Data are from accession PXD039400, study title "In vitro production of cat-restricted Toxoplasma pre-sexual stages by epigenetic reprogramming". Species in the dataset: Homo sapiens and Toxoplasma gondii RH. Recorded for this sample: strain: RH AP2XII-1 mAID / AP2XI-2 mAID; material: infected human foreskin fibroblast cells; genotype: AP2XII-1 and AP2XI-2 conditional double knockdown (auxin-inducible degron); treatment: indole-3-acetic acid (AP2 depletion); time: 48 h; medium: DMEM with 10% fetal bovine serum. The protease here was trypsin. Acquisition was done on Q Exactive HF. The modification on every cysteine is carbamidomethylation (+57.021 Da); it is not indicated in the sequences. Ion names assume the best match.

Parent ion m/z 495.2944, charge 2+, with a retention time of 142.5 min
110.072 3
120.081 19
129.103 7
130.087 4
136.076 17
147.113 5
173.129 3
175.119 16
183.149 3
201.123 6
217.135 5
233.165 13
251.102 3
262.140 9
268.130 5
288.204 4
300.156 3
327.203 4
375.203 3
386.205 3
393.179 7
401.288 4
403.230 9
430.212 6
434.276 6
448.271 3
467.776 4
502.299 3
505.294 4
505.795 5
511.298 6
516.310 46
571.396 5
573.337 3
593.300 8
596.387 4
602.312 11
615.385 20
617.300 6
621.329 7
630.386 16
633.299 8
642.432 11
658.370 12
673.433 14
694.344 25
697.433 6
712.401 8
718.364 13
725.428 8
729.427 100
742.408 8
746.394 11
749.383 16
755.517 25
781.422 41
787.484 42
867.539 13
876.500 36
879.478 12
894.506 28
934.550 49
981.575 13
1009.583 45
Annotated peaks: 120.08 [Imm-F] | 175.12 [y1] | 233.17 [a2] | 327.20 [internal NVI] | 375.20 [b3] | 386.21 [y3-NH3] | 403.23 [y3] | 516.31 [y4] | 615.39 [y5] | 712.40 [y6-NH3] | 729.43 [y6] | 876.50 [y7]
Putative peptide: LFNVILDR, 99%
Modifications: none
Elemental formula: C46H76N12O12
Theoretical neutral mass: 988.5706 Da
Mass error: +3.7 ppm
Intensity explained: 32%
Cleavages seen: 6 of 7
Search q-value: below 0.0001
Measured neutral mass: 988.574 Da
Stretches of unproven order: L6-D7
Probably mixed in: KRPTLEGLNIYTVTMDK, charge 4, m/z 495.52; its peaks: 147.11 [y1] | 262.14 [y2] | 393.18 [y3] | 593.30 [y5] | 596.39 [b5] | 694.34 [y6] | 725.43 [b6] | 1009.58 [b9]